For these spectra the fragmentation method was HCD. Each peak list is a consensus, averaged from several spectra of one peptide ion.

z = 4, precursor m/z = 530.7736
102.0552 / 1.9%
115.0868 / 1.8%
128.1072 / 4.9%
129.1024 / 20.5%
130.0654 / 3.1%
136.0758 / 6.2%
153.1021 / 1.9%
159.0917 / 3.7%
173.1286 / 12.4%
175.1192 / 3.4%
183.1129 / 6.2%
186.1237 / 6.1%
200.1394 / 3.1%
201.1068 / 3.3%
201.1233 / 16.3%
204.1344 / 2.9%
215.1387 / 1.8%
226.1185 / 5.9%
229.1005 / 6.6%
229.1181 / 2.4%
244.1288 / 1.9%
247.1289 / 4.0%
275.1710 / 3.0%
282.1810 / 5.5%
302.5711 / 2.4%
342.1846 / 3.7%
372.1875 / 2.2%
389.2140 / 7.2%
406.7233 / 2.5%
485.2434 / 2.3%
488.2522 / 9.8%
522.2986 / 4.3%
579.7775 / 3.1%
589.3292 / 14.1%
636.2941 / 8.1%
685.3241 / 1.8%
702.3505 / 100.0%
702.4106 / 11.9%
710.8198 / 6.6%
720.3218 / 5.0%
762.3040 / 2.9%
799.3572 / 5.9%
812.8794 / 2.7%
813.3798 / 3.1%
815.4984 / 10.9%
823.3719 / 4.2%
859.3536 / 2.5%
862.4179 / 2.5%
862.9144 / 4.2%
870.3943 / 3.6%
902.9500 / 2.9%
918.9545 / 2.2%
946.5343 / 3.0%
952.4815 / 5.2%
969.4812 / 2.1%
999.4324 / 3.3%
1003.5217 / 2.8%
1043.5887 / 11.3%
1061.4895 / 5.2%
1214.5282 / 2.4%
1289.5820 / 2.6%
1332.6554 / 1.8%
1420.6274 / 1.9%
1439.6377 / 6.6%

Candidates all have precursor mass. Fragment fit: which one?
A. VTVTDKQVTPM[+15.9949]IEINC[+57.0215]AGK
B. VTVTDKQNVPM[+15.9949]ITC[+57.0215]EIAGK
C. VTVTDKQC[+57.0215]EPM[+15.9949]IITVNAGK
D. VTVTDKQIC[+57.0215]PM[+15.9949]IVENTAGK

C, which is VTVTDKQC[+57.0215]EPM[+15.9949]IITVNAGK.

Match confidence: 99%
Explained peaks: 102.0552 [Imm-E], 129.1024 [y1-H2O], 173.1286 [a2], 183.1129 [b2-H2O], 186.1237 [y2-H2O], 201.1233 [b2], 204.1344 [y2], 275.1710 [y3], 282.1810 [b3-H2O], 372.1875 [y4-NH3], 389.2140 [y4], 579.7775 [b10(2+)], 589.3292 [y6], 702.4106 [y7], 815.4984 [y8], 1061.4895 [b9]